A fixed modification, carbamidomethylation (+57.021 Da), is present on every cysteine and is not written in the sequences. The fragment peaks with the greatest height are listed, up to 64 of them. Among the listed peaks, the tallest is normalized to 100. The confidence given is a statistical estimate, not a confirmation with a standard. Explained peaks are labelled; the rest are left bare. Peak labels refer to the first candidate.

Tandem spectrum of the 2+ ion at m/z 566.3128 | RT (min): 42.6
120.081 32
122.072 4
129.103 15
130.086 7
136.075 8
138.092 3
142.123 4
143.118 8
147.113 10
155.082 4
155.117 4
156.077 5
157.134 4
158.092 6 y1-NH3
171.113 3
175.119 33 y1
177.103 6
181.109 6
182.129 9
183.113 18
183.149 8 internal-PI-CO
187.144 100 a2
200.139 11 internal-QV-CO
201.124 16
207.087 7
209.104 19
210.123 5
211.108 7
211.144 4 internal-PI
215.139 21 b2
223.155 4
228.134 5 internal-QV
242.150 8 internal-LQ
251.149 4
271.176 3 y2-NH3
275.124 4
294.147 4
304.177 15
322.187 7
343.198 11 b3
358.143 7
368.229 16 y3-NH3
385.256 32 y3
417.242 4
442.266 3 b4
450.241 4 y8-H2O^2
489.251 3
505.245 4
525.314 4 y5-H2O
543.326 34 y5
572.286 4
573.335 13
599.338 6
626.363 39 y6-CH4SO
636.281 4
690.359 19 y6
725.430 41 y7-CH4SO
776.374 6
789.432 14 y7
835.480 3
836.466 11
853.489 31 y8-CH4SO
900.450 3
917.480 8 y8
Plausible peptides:
1) TLQVM(+15.99)GTPIR (confidence 99%)
Elemental formula: C48H86N14O15S; Theoretical neutral mass: 1130.6118 Da; Precursor error: -0.6 ppm; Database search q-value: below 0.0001; Protein: GTPase Der (der, B4EZS9); Residues: 451-460; Observed mass: 1130.611 Da

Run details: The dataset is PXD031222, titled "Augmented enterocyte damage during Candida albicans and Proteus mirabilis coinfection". The study covers Candida albicans and Proteus mirabilis HI4320. Experimental condition: strain: HI4320; medium: KBM cell culture medium; treatment: none (unconditioned medium); time: 5 h. Proteolysis was carried out with trypsin. Source instrument: Q Exactive HF.